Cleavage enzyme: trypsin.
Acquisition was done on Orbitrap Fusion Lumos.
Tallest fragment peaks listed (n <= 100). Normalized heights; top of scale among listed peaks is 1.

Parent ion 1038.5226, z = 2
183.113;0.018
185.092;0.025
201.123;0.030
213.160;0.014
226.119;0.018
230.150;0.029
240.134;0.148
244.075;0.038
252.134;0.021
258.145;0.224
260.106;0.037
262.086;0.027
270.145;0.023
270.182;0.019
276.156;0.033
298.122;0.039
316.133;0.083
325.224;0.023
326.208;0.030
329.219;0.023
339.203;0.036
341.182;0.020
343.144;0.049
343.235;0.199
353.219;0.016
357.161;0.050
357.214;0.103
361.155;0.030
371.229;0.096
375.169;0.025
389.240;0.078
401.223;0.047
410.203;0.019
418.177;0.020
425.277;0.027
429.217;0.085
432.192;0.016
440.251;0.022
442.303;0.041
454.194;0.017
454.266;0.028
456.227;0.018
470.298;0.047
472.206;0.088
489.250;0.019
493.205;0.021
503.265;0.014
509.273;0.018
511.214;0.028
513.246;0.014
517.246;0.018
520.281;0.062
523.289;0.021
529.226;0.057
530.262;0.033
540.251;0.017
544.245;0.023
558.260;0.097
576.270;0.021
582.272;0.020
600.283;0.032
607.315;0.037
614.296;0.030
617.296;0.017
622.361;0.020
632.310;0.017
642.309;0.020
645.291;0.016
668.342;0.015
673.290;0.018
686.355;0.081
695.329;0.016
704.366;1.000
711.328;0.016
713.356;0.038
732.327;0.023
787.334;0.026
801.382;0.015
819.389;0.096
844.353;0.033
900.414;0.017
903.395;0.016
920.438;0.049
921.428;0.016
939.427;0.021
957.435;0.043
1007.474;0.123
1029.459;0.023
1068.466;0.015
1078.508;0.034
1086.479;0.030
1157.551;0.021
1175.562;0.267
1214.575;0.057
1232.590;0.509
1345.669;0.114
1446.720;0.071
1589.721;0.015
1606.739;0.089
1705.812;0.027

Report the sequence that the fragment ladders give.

For precursor m/z 1038.5226 and charge 2+: neutral mass 2075.031 Da.

In the y series, reading runs from the C-terminus and begins at water plus a proton (19.018):
y2 276.156: +257.138 = a gap that could be E + K, or R + T
y3 389.240: +113.084 = L/I
y4 520.281: +131.041 = M
y5 607.315: +87.034 = S
y6 704.366: +97.051 = P
y7 819.389: +115.023 = D
y8 920.438: +101.049 = T
y9 1007.474: +87.036 = S
y10 1078.508: +71.034 = A
y11 1175.562: +97.054 = P
y12 1232.590: +57.028 = G
y13 1345.669: +113.079 = L/I
y14 1446.720: +101.051 = T
y15 1606.739: +160.019 = C(+57.02)
y16 1705.812: +99.073 = V
Last y ion to MH+: 370.23 = a stretch that the mass alone does not identify

Series: b; read from: N-terminus; start: a proton (1.007):
b2 201.123: +200.116 = a gap that could be L/I + S, or T + V
b3 258.145: +57.022 = G
b4 371.229: +113.084 = L/I
b5 470.298: +99.069 = V

That gives <gap 200.116>GLVC[Carbamidomethyl]TLGPASTDPSML<gap 257.138>; these steps do not settle the rest. L stands for leucine or isoleucine, which have the same mass.

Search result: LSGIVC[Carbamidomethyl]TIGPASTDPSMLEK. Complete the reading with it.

The gap of 200.116 is LS, calculated 200.116.
The gap of 257.138 is EK, calculated 257.138.
Whole peptide: calculated 2075.028 Da, measured 2075.031.

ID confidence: 0.99
Annotation: 276.156 (y2); 389.240 (y3); 520.281 (y4); 607.315 (y5); 704.366 (y6); 819.389 (y7); 920.438 (y8); 1007.474 (y9); 1078.508 (y10); 1175.562 (y11); 1232.590 (y12); 1345.669 (y13); 1446.720 (y14); 1606.739 (y15); 1705.812 (y16); 201.123 (b2); 258.145 (b3); 371.229 (b4); 470.298 (b5); 686.355 (y6-H2O); 801.382 (y7-H2O); 1157.551 (y11-H2O); 1214.575 (y12-H2O); 1589.721 (y15-NH3); 183.113 (b2-H2O); 240.134 (b3-H2O); 353.219 (b4-H2O); 230.150 (a3); 343.235 (a4); 442.303 (a5); 185.092 (int(PS)); 213.160 (int(IV)); 226.119 (int(GPA)); 244.075 (int(C[Carbamidomethyl]T-H2O)); 260.106 (int(VC[Carbamidomethyl])); 262.086 (int(C[Carbamidomethyl]T)); 270.182 (int(GIV)); 298.122 (int(PSM-H2O)); 316.133 (int(PSM)); 339.203 (int(IGPA)); 343.144 (int(VC[Carbamidomethyl]T-H2O)); 357.161 (int(C[Carbamidomethyl]TI-H2O)); 357.214 (int(SGIV)); 361.155 (int(VC[Carbamidomethyl]T)); 375.169 (int(C[Carbamidomethyl]TI)); 429.217 (int(PSML)); 432.192 (int(C[Carbamidomethyl]TIG)); 472.206 (int(PASTD)); 558.260 (int(PSMLE))